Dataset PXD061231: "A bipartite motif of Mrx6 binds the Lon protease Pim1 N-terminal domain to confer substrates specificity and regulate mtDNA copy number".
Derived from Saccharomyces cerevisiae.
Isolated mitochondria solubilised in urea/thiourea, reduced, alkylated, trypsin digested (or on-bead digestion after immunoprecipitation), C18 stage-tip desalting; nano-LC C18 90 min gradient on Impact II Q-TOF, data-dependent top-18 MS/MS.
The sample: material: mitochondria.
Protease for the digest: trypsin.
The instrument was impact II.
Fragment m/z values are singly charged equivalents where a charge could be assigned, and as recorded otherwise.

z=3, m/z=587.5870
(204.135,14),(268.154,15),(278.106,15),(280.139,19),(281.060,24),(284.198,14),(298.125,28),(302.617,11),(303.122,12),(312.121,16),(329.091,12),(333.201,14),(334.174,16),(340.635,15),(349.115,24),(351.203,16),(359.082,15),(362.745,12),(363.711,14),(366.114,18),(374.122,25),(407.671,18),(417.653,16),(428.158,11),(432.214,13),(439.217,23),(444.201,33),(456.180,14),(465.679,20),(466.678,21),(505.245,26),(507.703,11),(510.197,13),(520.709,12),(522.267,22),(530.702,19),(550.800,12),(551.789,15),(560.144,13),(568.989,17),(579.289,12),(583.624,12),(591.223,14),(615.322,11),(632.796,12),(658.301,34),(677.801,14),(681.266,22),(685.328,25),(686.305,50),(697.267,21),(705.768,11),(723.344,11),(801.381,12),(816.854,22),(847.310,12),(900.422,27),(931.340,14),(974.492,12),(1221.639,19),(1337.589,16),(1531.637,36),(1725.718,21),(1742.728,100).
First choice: QTC[+57.0215]GGHGYSQYNGFGK
Match probability: 0.99
Share of listed intensity explained: 30%
Source protein: Acyl-coenzyme A oxidase (POX1, P13711)
Location: 461-476
Protein's organism: Saccharomyces cerevisiae
Order not shown by the fragments: G4-Y8, S9-Q10, N12-G13, G15-K16
Ions assigned: 204.135 is y2; 312.121 is b6-H2O 2+; 334.174 is y3-NH3; 340.635 is b7-H2O 2+; 351.203 is y3; 465.679 is b9-H2O 2+; 505.245 is y5-NH3; 522.267 is y5; 677.801 is y13-NH3 2+; 685.328 is y6; 686.305 is y13 2+; 697.267 is b13-NH3 2+; 705.768 is b13 2+; 816.854 is y15 2+; 900.422 is y8; 931.340 is b9-NH3; 1531.637 is y14